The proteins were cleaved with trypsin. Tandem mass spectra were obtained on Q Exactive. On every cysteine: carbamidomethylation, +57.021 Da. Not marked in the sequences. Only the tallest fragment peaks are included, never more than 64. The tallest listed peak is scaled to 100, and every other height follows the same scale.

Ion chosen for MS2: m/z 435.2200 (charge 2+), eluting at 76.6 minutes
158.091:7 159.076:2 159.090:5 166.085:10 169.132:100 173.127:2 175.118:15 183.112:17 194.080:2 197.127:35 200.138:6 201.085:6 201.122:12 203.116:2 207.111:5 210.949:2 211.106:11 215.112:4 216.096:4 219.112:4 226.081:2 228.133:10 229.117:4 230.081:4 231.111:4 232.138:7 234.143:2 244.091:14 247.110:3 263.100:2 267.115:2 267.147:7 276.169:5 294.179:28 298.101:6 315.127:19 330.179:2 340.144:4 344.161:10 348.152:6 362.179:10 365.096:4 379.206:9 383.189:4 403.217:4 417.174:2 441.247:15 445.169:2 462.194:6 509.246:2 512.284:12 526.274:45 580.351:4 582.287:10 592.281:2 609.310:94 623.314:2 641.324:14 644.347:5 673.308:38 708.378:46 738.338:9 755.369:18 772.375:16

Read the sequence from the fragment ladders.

The 2+ precursor at m/z 435.2200 corresponds to a neutral mass of 868.425 Da.

y ions, from the C-terminus, starting at water plus a proton (19.018):
y1 175.118: +156.100 = R
y2 232.138: +57.020 = G
y3 379.206: +147.068 = F
y4 526.274: +147.068 = F
y5 673.308: +147.034 = M(+15.99)
y6 772.375: +99.067 = V
From the last y ion to the whole peptide (MH+): 97.06 = P

Stepping through the b ions from the N-terminus, beginning from a proton (1.007):
b2 197.127: +196.120 = a gap that may be P + V (this step gives no order)
b3 344.161: +147.034 = M(+15.99)

The spectrum matches PVM(ox)FFGR, whose calculated mass is 868.427 Da.

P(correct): 99%
Fragment assignments:
- 158.091: y(1)-NH3
- 169.132: a(2)
- 175.118: y(1)
- 197.127: b(2)
- 215.112: y(2)-NH3
- 232.138: y(2)
- 247.110: int. VM(ox)
- 344.161: b(3)
- 362.179: y(3)-NH3
- 379.206: y(3)
- 403.217: precursor-CH4SO 2+
- 509.246: y(4)-NH3
- 526.274: y(4)
- 609.310: y(5)-CH4SO
- 673.308: y(5)
- 708.378: y(6)-CH4SO
- 772.375: y(6)